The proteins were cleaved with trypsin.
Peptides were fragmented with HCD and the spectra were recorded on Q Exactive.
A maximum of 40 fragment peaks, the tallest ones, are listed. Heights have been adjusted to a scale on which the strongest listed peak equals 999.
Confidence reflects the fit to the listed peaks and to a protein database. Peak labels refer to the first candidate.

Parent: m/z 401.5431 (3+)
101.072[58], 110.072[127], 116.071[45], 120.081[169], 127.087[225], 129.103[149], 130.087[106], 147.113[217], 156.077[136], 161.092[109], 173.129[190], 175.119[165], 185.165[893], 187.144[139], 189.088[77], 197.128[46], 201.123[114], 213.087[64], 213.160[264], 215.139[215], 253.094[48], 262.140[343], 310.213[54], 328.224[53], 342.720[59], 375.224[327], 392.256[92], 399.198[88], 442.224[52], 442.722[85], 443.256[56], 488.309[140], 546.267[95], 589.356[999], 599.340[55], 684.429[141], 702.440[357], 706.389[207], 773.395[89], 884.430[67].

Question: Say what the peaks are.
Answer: {"y1 +K": 147.11, "y2 +D": 262.14, "y3 +H": 399.20, "y4 +F": 546.27, "y6 +NL": 773.40, "b2 +TS": 189.09, "y1-H2O": 129.10, "y1-NH3": 130.09, "y7-NH3": 884.43, "y7-H2O 2+": 442.22, "a2": 161.09, "Q immonium": 101.07, "H immonium": 110.07, "F immonium": 120.08}

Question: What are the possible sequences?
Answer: {"TSLQNLFHDK": 0.99}